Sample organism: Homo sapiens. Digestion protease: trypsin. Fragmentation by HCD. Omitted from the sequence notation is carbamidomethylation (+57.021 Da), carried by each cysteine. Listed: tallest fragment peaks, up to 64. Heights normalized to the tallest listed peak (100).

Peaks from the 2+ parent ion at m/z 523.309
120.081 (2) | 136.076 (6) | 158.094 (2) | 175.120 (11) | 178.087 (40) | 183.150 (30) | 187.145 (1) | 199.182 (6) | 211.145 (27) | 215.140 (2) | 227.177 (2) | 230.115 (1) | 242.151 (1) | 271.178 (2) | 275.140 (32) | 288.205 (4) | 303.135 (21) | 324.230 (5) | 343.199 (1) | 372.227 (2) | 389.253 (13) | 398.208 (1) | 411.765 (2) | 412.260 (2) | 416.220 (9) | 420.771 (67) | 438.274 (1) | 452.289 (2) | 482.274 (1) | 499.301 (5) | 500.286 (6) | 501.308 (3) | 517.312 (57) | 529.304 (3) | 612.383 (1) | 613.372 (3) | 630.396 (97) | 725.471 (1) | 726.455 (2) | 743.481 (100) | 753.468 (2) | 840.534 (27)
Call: [Acetyl]-YPLIQTLR (prob. 0.99)
Formula: C49H80N12O13; Intensity explained: 99%; Protein: Chitotriosidase-1 (CHIT1, Q13231); Species: Homo sapiens; Neutral mass: 1044.603 Da
Explained peaks: {"136.076": "immonium Y", "158.094": "y1-NH3", "175.120": "y1", "178.087": "a1", "183.150": "int PL-CO", "187.145": "int TL-CO", "199.182": "int LI-CO", "211.145": "int PL", "215.140": "int TL", "227.177": "int LI", "230.115": "int QT", "242.151": "int IQ", "271.178": "y2-NH3", "275.140": "a2", "288.205": "y2", "303.135": "b2", "324.230": "int PLI", "343.199": "int IQT", "372.227": "y3-NH3", "389.253": "y3", "398.208": "b3-H2O", "411.765": "y7-H2O++", "412.260": "y7-NH3++", "416.220": "b3", "420.771": "y7++", "452.289": "int PLIQ", "499.301": "y4-H2O", "500.286": "y4-NH3", "501.308": "a4", "517.312": "y4", "529.304": "b4", "612.383": "y5-H2O", "613.372": "y5-NH3", "630.396": "y5", "725.471": "y6-H2O", "726.455": "y6-NH3", "743.481": "y6", "840.534": "y7"}